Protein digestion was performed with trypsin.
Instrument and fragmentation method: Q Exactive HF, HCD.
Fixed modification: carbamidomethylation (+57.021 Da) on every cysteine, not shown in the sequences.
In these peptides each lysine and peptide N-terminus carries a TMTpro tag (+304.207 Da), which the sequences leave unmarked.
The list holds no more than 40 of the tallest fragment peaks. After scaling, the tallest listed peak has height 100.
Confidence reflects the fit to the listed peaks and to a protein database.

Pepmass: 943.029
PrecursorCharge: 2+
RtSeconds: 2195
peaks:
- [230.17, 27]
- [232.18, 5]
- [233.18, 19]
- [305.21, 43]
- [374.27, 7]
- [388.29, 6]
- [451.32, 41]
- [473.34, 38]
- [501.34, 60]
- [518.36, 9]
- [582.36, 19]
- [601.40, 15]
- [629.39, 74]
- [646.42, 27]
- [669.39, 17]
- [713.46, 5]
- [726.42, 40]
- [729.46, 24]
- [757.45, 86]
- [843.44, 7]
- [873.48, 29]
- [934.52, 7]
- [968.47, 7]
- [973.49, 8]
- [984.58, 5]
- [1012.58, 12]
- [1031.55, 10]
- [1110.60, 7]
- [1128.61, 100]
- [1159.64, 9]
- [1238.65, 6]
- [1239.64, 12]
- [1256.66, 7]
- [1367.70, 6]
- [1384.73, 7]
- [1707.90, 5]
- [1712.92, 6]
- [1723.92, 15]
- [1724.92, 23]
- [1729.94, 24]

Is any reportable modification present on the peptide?
No, none.

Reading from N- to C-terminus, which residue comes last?
The residue is lysine (K).

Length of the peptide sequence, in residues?
Number of residues: 12.

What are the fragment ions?
y1 +K at 451.32; y2 +M at 582.36; y3 +S at 669.39; y4 +G at 726.42; y5 +F at 873.48; y7 +SA at 1031.55; y8 +P at 1128.61; y9 +Q at 1256.66; y10 +Q at 1384.73; b2 +PV at 501.34; b3 +Q at 629.39; b4 +Q at 757.45; b7 +PSA at 1012.58; b8 +F at 1159.64; y8-H2O at 1110.60; y9-H2O at 1238.65; y9-NH3 at 1239.64; y10-NH3 at 1367.70; a1 at 374.27; a2 at 473.34; a3 at 601.40; a4 at 729.46; a7 at 984.58; p-NH3++ at 934.52; cleaved tag at 305.21

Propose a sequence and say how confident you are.
PVQQPSAFGSMK
Probability correct: 0.99
Close rivals: nothing close

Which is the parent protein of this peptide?
Glycogen synthase kinase-3 beta (GSK3B, P49841), residues 16 to 27.

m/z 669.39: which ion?
The signal at m/z 669.39 corresponds to y3, namely the last 3 residues (SMK), charge 1+.